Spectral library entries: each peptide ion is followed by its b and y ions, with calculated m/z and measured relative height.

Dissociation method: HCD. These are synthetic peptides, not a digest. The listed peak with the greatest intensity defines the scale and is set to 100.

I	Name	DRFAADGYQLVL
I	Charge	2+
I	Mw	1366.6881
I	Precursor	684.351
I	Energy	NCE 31
mz	rel. int.	label
1024.448	100	b9
1137.532	60	b10
733.326	47	b7
896.390	38	b8
448.698	31	b8++
512.728	27	b9++
231.170	24	y2
569.270	19	b10++
676.305	19	b6
561.278	9	b5
626.838	6	y11++
367.167	5	b7++
490.241	4	b4
1236.601	4	b11
132.102	3	y1
272.135	3	b2
618.804	2	b11++
344.254	1	y3

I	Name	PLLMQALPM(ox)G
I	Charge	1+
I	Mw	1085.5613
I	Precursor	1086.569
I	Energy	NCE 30
mz	rel. int.	label
654.364	100	b6
320.127	63	y3
324.228	58	b3
211.144	37	b2
767.448	35	b7
583.327	29	b5
455.269	24	b4
433.212	13	y4

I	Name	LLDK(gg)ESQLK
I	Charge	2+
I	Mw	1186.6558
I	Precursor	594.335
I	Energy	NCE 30
mz	rel. int.	label
961.495	100	y7
537.793	52	y8++
147.113	38	y1
481.251	29	y7++
604.330	23	y5
227.175	22	b2
1074.579	21	y8
475.287	17	y4
846.468	17	y6
260.197	16	y2
928.473	10	b7
1041.557	6	b8
423.738	5	y6++
342.202	4	b3
584.340	4	b4
388.255	2	y3

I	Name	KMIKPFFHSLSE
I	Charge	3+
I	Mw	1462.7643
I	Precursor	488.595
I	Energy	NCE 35
mz	rel. int.	label
148.060	100	y1
235.092	88	y2
558.805	31	b9++
515.289	24	b8++
373.227	19	b3
260.143	7	b2
963.457	7	y8
572.267	5	y5
615.347	5	b10++
546.280	4	y9++
658.863	4	b11++
719.336	4	y6
482.232	2	y8++
668.342	2	y11++
892.511	2	b7

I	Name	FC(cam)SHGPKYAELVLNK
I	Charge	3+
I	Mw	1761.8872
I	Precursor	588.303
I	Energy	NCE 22
mz	rel. int.	label
728.401	100	y13++
808.417	50	y14++
308.106	25	b2
695.335	25	b12++